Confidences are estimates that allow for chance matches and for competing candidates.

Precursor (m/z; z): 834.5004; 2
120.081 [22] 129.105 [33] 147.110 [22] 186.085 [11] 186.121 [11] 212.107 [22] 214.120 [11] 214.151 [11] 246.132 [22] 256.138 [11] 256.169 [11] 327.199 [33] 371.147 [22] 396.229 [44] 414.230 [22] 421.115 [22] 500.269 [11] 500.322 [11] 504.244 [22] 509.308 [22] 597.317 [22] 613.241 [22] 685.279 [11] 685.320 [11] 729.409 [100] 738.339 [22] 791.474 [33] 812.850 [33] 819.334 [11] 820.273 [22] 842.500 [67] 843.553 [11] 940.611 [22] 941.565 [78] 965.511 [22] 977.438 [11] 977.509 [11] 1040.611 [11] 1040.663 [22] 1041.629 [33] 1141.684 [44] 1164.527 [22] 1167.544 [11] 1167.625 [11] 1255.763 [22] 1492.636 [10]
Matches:
1) NVLSLTVVLPDGTIVK	99%
Precursor error: -0.4 ppm | Share of listed intensity explained: 41% | Backbone bonds with an ion: 8 of 15 | Precursor neutral mass: 1666.986 Da | Residues the ladder does not order: N1-V2, T6-V7, P10-V15
Interpreted peaks:
147.110: y1
729.409: y7
842.500: y8
941.565: y9
1141.684: y11
214.120: b2
327.199: b3
414.230: b4
396.229: b4-H2O
509.308: b5-H2O
186.121: a2

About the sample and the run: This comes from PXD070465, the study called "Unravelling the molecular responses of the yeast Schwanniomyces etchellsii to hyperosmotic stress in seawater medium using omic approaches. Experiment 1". Sample details: organism: Schwanniomyces etchellsii; strain: CECT 11406; material: yeast cells. Proteolytic enzyme: trypsin. Instrument | TripleTOF 6600+.